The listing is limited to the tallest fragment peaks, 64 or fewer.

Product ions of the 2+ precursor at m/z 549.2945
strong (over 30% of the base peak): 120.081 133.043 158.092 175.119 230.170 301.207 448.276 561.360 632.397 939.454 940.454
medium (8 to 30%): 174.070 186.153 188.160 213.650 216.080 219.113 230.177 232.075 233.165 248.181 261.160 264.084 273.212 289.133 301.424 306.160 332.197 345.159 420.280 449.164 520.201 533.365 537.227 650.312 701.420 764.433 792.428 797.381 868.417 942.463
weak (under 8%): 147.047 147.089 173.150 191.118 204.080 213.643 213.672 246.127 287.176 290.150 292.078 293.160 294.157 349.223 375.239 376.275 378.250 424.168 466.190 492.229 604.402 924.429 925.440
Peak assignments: 175.119 y1 +R, 306.160 y2 +M, 466.190 y3 +C[Carbamidomethyl], 537.227 y4 +A, 650.312 y5 +L, 797.381 y6 +F, 301.207 b1 +[TMT6plex]-A, 448.276 b2 +F, 561.360 b3 +L, 632.397 b4 +A, 792.428 b5 +C[Carbamidomethyl], 158.092 y1-NH3, 289.133 y2-NH3, 449.164 y3-NH3, 520.201 y4-NH3, 273.212 a1, 420.280 a2, 533.365 a3, 604.402 a4, 764.433 a5, 204.080 internal AC[Carbamidomethyl]-CO, 232.075 internal AC[Carbamidomethyl], 233.165 internal FL-CO, 261.160 internal FL, 264.084 internal C[Carbamidomethyl]M-CO, 292.078 internal C[Carbamidomethyl]M, 332.197 internal FLA, 345.159 internal LAC[Carbamidomethyl], 492.229 internal FLAC[Carbamidomethyl], 120.081 Imm-F, 133.043 Imm-C(cam), 230.170 whole tag
Proposed peptide: [TMT6plex]-AFLAC[Carbamidomethyl]MR
Confidence: secure, 99%
Elemental formula: C45[13C]4H81N12[15N]O11S2; Monoisotopic mass: 1096.5724 Da; Mass error: +1.8 ppm; Intensity explained: 72%; Backbone bonds with an ion: 6 of 6; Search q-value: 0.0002; Taxon: Mus musculus; Order taken from the database: none

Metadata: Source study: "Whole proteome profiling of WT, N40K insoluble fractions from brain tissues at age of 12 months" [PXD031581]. The material is from Mus musculus. Experimental condition: run type: fraction series; material: hippocampus; time: 12 months of age; extract: RIPA-insoluble fraction (8 M urea, 2% SDS); tmt mix: wild type and N40K transgenic; fraction: 35. enzyme=trypsin. Fragmentation: HCD; instrument: Q Exactive HF.